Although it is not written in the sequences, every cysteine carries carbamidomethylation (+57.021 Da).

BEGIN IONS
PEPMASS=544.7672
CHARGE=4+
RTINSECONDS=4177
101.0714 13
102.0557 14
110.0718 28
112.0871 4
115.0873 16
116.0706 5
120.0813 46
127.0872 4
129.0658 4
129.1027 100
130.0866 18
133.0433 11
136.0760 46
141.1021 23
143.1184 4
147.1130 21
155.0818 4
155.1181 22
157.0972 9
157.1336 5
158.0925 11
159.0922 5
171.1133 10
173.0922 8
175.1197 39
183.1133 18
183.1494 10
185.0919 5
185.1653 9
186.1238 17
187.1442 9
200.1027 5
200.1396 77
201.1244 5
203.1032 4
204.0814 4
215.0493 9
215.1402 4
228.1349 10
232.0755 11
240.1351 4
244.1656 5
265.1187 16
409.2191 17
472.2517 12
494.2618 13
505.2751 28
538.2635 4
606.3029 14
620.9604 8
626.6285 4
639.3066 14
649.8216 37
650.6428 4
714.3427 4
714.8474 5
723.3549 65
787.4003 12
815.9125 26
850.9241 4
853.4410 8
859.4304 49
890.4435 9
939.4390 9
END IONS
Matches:
1. NIACSGKFSSDRTITEYAR - 99%
Mods: only the fixed ones; Molecular formula: C91H146N28O32S; Theoretical neutral mass: 2175.0379 Da; Bonds covered: 14 of 18; Protein: Glycogen phosphorylase, brain form (PYGB, P11216); Location: 805-823; Neutral mass: 2175.040 Da; Residues the ladder does not order: N1-I2, S10-D11, T13-I14, Y17-A18
Fragment annotation:
- 102.06: E immonium
- 112.09: R-NH3 immonium
- 120.08: F immonium
- 133.04: C(cam) immonium
- 136.08: Y immonium
- 158.09: y1-NH3
- 175.12: y1
- 186.12: internal GK
- 187.14: internal TI-CO
- 200.14: a2
- 204.08: internal AC-CO
- 215.14: internal TI
- 228.13: b2
- 232.08: internal AC
- 409.22: y3
- 505.28: y8²⁺
- 538.26: y4
- 606.30: y10²⁺
- 626.63: y16³⁺
- 639.31: y5
- 649.82: y11²⁺
- 714.34: y12-H2O²⁺
- 714.85: y12-NH3²⁺
- 723.35: y12²⁺
- 787.40: y13²⁺
- 815.91: y14²⁺
- 850.92: y15-NH3²⁺
- 853.44: y7
- 859.43: y15²⁺
- 939.44: y16²⁺

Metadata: The sample was prepared from Homo sapiens. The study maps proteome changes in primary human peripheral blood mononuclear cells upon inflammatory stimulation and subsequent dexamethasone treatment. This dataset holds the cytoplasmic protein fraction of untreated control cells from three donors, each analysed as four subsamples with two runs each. Recorded for this sample: material: peripheral blood mononuclear cells; treatment: untreated control; extract: cytoplasmic proteins; method: LC-MS/MS, Q Exactive. Protease for the digest: trypsin. Fragmentation mode: HCD.